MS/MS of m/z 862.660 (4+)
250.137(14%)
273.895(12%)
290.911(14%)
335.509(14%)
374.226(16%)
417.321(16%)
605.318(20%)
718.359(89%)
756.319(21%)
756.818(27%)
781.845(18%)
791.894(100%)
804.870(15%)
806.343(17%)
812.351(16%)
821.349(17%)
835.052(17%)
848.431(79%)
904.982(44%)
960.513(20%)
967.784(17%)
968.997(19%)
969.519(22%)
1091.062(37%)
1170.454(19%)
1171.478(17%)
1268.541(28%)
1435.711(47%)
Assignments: y10++ (605.318); y12 +PE (1435.711); y12++ (718.359); y13++ +F (791.894); y14++ +I (848.431); y15++ +L (904.982); y16++ +Q (968.997); b12 (1268.541); b14++ +NE (756.319); b14++ iso1 (756.818)
Possible identities:
  SFDGHGNYSFGVNEQLIFPEIDYDKIDATR, probability 0.60

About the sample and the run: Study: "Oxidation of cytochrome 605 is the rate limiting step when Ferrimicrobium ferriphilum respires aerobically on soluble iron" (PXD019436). The biological material was derived from Ferrimicrobium acidiphilum DSM 19497. The sample: strain: DSM 19497; material: cells. The digest was prepared with trypsin. Setup: Orbitrap Fusion, HCD.